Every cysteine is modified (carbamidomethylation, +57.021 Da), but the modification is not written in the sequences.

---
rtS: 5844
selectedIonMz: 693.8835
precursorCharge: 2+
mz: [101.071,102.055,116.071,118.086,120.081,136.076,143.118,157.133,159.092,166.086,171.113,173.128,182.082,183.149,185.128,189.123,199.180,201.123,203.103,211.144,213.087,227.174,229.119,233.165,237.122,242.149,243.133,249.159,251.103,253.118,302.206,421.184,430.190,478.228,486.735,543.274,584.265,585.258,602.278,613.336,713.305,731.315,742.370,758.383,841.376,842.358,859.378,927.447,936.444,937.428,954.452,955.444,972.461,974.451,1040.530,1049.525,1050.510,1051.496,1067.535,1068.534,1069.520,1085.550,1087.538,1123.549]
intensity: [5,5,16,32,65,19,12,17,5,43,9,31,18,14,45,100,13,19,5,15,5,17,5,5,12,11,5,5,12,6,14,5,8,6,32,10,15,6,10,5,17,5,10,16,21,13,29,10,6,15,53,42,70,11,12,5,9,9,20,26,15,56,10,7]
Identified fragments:
mz,ion
101.071,Imm-Q
102.055,a1
118.086,y1
157.133,int. LA-CO
171.113,y2-H2O
185.128,int. LA
189.123,y2
199.180,int. LL-CO
203.103,a2
213.087,b2-H2O
227.174,int. LL
242.149,int. QL
243.133,int. LE
302.206,y3
584.265,b6-H2O
585.258,b6-NH3
602.278,b6
713.305,b7-H2O
731.315,b7
841.376,b8-H2O
842.358,b8-NH3
859.378,b8
954.452,b9-H2O
955.444,b9-NH3
972.461,b9
1067.535,b10-H2O
1068.534,b10-H2O isotope
1085.550,b10
Call: ETSGNLEQLLLAV (prob. 0.90)
Modified residues: none; Monoisotopic mass: 1385.7402 Da; Mass error: +8.8 ppm; Share of listed intensity explained: 57%; Backbone bonds with an ion: 7 of 12; Neutral mass: 1385.752 Da; Specificity: one end was not made by the enzyme

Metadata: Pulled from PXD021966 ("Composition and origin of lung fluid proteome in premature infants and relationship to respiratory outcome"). Sample origin: Homo sapiens. Sample conditions: material: tracheal aspirate; clinical group: intubated premature infant with lung injury. Enzymatic digestion was performed using trypsin. Which instrument and fragmentation? Q Exactive and HCD.